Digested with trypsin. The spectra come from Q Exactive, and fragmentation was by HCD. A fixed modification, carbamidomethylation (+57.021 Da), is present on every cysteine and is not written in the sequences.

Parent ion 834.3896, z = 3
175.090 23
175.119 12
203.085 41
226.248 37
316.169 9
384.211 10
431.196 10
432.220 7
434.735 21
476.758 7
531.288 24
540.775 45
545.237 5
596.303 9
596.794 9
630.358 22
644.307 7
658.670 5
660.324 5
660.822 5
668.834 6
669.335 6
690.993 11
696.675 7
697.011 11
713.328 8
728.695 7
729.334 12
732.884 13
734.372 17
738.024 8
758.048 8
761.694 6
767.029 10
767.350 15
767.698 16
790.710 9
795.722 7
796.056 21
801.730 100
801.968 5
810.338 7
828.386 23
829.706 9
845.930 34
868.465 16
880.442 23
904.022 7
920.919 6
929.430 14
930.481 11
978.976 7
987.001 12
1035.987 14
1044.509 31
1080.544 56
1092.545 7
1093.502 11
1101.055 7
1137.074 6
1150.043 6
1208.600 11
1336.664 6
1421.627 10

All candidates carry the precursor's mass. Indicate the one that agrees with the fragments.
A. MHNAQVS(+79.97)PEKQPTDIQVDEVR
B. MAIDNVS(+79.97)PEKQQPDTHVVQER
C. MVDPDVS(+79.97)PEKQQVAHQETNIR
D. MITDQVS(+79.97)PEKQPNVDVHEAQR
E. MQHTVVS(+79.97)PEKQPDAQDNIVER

Answer B: MAIDNVS(+79.97)PEKQQPDTHVVQER. Matched b and y ion counts: 1 for A, 24 for B, 2 for C, 1 for D and 2 for E.

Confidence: 99%
Fragment ions:
175.09: a2
175.12: y1
203.09: b2
316.17: b3
384.21: y6(2+)
431.20: b4
432.22: y3
434.74: y7(2+)
531.29: y4
540.78: y9(2+)
545.24: b5
630.36: y5
644.31: b6
660.32: y11-NH3(2+)
660.82: y11-NH3(2+)+i
668.83: y11(2+)
669.34: y11(2+)+i
713.33: b7-H3PO4
729.33: y18(3+)
732.88: y12(2+)
767.03: y19(3+)
790.71: y20(3+)
801.73: parent-H3PO4(3+)
828.39: parent-H2O(3+)
845.93: y14(2+)
868.47: y7
880.44: y15-H3PO4(2+)
920.92: y15-NH3(2+)
929.43: y15(2+)
987.00: y17-H3PO4(2+)
1035.99: y17(2+)
1044.51: y18-H3PO4(2+)
1080.54: y9
1093.50: y18(2+)
1101.06: y19-H3PO4(2+)
1150.04: y19(2+)
1208.60: y10
1336.66: y11
1421.63: b12